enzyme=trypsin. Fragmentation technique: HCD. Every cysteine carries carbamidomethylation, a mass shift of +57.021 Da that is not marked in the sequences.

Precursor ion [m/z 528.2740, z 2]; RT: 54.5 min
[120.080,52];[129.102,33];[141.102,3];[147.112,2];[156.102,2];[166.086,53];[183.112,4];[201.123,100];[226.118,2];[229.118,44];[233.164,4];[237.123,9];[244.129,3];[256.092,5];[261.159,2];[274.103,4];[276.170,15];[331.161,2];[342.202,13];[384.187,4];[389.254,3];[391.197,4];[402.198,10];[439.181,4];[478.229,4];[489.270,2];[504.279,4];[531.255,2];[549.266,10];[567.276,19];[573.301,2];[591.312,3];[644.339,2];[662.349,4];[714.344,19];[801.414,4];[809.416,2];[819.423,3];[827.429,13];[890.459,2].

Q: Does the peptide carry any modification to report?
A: No reportable modification.

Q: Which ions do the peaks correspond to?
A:
166.086 → y1 +F
237.123 → y2 +A
439.181 → y4 +DS
567.276 → y5 +K
714.344 → y6 +F
827.429 → y7 +L
229.118 → b2 +DL
342.202 → b3 +L
489.270 → b4 +F
819.423 → b7 +KDS
890.459 → b8 +A
549.266 → y5-H2O
809.416 → y7-H2O
801.414 → b7-H2O
201.123 → a2
233.164 → LF-CO internal
244.129 → KD internal
256.092 → DSA-H2O internal
261.159 → LF internal
274.103 → DSA internal
276.170 → FK internal
331.161 → KDS internal
389.254 → LFK internal
391.197 → FKD internal
402.198 → KDSA internal
478.229 → FKDS internal
504.279 → LFKD internal
120.080 → immonium F

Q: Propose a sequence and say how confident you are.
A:
* DLLFKDSAF (confidence 0.99)